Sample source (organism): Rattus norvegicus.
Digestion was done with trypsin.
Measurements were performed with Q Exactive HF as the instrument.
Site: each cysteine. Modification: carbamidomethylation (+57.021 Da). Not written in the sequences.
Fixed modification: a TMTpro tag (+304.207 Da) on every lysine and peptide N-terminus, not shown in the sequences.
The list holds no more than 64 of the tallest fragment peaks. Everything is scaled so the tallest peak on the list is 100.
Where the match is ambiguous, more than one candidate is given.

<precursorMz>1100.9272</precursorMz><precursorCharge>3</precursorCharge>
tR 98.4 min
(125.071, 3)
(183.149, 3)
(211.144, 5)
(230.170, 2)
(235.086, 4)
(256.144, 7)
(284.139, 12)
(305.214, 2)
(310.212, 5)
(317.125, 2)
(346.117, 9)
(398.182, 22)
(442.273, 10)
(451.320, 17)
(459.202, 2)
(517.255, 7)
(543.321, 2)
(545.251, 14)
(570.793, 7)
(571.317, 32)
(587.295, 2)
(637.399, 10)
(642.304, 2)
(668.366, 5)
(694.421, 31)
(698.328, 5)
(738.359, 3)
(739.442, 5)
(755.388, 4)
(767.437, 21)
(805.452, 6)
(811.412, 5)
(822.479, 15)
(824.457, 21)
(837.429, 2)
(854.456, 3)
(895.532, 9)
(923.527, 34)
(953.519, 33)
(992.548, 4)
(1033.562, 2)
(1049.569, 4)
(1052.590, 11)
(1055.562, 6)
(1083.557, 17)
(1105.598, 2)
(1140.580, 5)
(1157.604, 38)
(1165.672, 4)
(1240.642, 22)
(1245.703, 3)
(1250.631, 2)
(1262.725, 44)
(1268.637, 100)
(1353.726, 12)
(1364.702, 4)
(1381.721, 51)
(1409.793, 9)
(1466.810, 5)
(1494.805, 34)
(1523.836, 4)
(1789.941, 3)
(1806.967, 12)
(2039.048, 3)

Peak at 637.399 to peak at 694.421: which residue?
Peak-to-peak difference 57.022; matches glycine (G), residue mass 57.021.

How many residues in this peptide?
It has 23 residues.

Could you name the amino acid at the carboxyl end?
Lysine, written K.

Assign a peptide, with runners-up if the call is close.
  HEPVGVCGQIIPWNFPLVMQGWK [99%]

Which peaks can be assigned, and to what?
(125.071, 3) [none]
(183.149, 3) [int IP-CO]
(211.144, 5) [int IP]
(230.170, 2) [none]
(235.086, 4) [none]
(256.144, 7) [int PW-CO]
(284.139, 12) [int PW]
(305.214, 2) [tag ion]
(310.212, 5) [int PLV]
(317.125, 2) [int GVC]
(346.117, 9) [int CGQ]
(398.182, 22) [int PWN]
(442.273, 10) [b_1]
(451.320, 17) [y_1]
(459.202, 2) [int CGQI]
(517.255, 7) [none]
(543.321, 2) [a_2]
(545.251, 14) [int PWNF]
(570.793, 7) [b_8++]
(571.317, 32) [b_2]
(587.295, 2) [none]
(637.399, 10) [y_2]
(642.304, 2) [int PWNFP]
(668.366, 5) [b_3]
(694.421, 31) [y_3]
(698.328, 5) [none]
(738.359, 3) [none]
(739.442, 5) [a_4]
(755.388, 4) [int PWNFPL]
(767.437, 21) [b_4]
(805.452, 6) [y_4-NH3]
(811.412, 5) [none]
(822.479, 15) [y_4]
(824.457, 21) [b_5]
(837.429, 2) [none]
(854.456, 3) [none]
(895.532, 9) [a_6]
(923.527, 34) [b_6]
(953.519, 33) [y_5]
(992.548, 4) [none]
(1033.562, 2) [none]
(1049.569, 4) [none]
(1052.590, 11) [y_6]
(1055.562, 6) [a_7]
(1083.557, 17) [b_7]
(1105.598, 2) [none]
(1140.580, 5) [b_8]
(1157.604, 38) [none]
(1165.672, 4) [y_7]
(1240.642, 22) [a_9]
(1245.703, 3) [y_8-NH3]
(1250.631, 2) [b_9-H2O]
(1262.725, 44) [y_8]
(1268.637, 100) [b_9]
(1353.726, 12) [a_10]
(1364.702, 4) [b_10-NH3]
(1381.721, 51) [b_10]
(1409.793, 9) [y_9]
(1466.810, 5) [a_11]
(1494.805, 34) [b_11]
(1523.836, 4) [y_10]
(1789.941, 3) [y_12-NH3]
(1806.967, 12) [y_12]
(2039.048, 3) [b_15]

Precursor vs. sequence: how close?
The calculated m/z is 1100.9272, so the error is 0.0 ppm.

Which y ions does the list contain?
y1, y2, y3, y4, y5, y6, y7, y8, y9, y10 and y12.

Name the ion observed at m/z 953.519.
The ion observed at m/z 953.519 is y_5. It represents the last 5 residues (MQGWK), charge 1+.